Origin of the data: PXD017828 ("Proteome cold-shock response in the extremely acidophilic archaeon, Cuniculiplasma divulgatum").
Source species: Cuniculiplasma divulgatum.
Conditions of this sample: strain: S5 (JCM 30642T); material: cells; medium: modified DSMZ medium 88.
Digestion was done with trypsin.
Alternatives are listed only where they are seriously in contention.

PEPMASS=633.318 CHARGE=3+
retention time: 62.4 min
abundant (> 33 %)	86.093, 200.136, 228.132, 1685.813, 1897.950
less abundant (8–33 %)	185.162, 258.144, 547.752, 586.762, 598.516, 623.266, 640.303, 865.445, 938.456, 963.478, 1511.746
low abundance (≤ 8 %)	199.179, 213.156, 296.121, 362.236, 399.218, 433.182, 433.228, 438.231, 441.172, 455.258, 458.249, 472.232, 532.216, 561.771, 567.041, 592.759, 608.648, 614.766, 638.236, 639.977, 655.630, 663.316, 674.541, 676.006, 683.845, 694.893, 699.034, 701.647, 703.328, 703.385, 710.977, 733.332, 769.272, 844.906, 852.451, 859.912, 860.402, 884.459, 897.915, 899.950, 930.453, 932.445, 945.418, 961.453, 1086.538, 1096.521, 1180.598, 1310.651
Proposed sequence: VIGGNFTIDEFDDISKK
Est. probability: 0.90
Elemental formula: C85H132N20O29
Share of listed intensity explained: 30%
Cleavages seen: 6 of 16
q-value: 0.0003
Protein's organism: Cuniculiplasma divulgatum
Observed mass: 1896.932 Da
Residues whose order the peaks leave open: G3-F6, T7-I8, D9-E10, F11-I14, S15-K17
Marked peaks: 362.24 y3, 852.45 y7, 1096.52 y9, 1310.65 y11, 1685.81 y15, 899.95 y16^2, 213.16 b2, 963.48 y8-18, 185.16 a2, 1897.95 precursor